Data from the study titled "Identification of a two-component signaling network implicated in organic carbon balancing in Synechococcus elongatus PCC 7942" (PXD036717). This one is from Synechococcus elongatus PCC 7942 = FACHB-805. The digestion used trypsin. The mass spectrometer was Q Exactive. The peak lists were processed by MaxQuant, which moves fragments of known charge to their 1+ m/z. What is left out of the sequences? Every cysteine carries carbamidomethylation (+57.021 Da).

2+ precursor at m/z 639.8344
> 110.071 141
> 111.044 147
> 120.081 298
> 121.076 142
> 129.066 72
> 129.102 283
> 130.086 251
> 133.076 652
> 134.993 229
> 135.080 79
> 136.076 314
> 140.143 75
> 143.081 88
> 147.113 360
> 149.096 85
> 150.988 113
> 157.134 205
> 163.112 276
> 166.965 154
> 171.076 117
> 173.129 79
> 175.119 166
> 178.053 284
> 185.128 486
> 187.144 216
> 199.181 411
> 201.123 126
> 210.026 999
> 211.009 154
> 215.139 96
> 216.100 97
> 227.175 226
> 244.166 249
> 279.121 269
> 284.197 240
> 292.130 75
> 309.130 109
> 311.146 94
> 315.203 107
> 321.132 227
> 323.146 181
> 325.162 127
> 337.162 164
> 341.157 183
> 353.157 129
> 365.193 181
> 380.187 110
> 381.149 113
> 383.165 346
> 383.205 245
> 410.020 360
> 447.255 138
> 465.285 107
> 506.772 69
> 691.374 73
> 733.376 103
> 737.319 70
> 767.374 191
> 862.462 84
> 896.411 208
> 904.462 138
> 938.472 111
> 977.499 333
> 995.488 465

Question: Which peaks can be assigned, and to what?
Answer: y1 = 175.119 | y2 = 365.193 | y6 = 767.374 | y7 = 896.411 | y8 = 995.488 | b2 = 185.128 | b3 = 284.197 | a2 = 157.134

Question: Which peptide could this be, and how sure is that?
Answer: LAVVESLSDW[Trp->Kynurenin]R
Posterior probability: 90%

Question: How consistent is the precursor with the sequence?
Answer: Theory gives m/z 639.8381; the error is then -5.7 ppm.